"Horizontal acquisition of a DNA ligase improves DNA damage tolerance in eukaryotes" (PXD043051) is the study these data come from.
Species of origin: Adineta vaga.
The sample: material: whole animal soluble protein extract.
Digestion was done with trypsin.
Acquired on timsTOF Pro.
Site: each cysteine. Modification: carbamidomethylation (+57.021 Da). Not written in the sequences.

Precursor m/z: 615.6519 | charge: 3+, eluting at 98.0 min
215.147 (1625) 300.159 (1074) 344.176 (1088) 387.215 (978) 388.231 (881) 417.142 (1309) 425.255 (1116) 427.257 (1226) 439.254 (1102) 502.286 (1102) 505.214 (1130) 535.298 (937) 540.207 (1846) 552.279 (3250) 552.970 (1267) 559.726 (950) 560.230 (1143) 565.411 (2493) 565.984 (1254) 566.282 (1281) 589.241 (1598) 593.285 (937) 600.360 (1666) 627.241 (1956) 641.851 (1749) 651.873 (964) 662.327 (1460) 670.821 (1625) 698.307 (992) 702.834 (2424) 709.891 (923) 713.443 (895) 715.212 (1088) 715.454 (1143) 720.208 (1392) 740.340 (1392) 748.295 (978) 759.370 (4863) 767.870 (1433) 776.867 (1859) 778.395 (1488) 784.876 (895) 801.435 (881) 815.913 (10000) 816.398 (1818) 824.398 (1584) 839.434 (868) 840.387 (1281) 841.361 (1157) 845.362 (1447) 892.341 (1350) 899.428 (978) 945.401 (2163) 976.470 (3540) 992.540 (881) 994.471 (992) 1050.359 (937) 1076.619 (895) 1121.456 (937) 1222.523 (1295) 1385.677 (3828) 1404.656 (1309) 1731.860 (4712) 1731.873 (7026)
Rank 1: ITLIEALDHVLSMM[+15.9949]DK (55%); else ITLIEALDHVLSM[+15.9949]MDK (45%)
The site of the modification is ambiguous.
Fragment matches, assuming the first:
mz,ion
815.913,y14++
759.370,y13++
1731.860,y15+
976.470,y8+
702.834,y12++
627.241,y5+
540.207,y4+
740.340,y6+
1404.656,y12+
427.257,internal-LIEA
709.891,b13-H2O++